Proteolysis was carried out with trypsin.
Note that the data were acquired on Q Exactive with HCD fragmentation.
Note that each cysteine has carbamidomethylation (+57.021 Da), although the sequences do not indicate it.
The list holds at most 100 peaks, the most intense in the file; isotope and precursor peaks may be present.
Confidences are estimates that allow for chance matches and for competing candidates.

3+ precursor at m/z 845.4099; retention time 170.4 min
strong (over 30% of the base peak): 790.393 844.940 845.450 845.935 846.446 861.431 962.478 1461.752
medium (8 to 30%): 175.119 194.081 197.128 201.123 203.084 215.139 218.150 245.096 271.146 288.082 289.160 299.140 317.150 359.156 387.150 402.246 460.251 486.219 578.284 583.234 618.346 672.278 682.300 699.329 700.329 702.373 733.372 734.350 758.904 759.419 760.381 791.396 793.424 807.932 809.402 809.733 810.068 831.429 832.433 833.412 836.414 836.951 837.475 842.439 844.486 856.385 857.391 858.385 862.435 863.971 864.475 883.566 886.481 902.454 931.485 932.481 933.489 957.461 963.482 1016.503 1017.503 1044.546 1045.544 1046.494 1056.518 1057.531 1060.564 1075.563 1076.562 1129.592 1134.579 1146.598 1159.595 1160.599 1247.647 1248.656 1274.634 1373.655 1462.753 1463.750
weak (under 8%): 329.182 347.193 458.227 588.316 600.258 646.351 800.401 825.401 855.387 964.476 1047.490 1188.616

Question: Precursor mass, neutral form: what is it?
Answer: 2533.208 Da, the result of (m/z minus 1.00728) times 3.

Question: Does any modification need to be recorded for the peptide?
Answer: Nope.

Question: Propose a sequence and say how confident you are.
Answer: GDDVVNVSDDGTITALTAGDATVEAK (prob. 99%)

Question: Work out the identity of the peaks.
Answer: 218.150 y2; 347.193 y3; 618.346 y6; 733.372 y7; 790.393 y8; 861.431 y9; 962.478 y10; 1075.563 y11; 1146.598 y12; 1247.647 y13; 288.082 b3; 387.150 b4; 486.219 b5; 600.258 b6; 699.329 b7; 201.123 y2-17; 329.182 y3-18; 583.234 b6-17; 682.300 b7-17; 359.156 a4; 458.227 a5; 700.329 b7 M+1; 791.396 y8 M+1; 862.435 y9 M+1; 963.482 y10 M+1; 1076.562 y11 M+1; 1248.656 y13 M+1

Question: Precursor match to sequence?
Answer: m/z calculated: 845.4083. Resulting error: +1.9 ppm.